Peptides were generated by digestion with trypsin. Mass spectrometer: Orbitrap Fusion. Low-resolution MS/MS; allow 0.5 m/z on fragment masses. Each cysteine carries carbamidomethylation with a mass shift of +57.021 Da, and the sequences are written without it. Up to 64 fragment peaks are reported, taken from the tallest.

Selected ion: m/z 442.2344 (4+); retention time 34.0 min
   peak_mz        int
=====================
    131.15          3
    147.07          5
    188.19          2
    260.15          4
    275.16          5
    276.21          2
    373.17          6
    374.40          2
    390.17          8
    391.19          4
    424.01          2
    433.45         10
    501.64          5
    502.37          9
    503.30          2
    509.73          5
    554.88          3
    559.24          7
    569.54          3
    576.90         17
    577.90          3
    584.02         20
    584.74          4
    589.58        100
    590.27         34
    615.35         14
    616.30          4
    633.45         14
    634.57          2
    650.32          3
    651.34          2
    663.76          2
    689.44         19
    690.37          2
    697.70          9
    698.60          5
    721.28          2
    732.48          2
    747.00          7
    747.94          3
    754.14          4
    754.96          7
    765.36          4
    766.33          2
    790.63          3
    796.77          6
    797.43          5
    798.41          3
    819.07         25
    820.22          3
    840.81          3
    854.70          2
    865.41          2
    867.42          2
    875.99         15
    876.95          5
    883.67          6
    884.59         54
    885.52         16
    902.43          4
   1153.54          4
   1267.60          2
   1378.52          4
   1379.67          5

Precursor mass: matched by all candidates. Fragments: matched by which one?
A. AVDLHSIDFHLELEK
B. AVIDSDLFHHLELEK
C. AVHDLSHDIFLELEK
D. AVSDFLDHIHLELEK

Candidate D, AVSDFLDHIHLELEK. Matched b and y ions stand at 5 for A, 4 for B, 7 for C and 12 for D.

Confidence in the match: 0.99
Assignments: 147.07: y1; 373.17: b4; 502.37: b5-18; 503.30: b5-18 iso1; 633.45: b6; 634.57: b6 iso1; 689.44: b12^2; 697.70: y11^2; 754.96: y12^2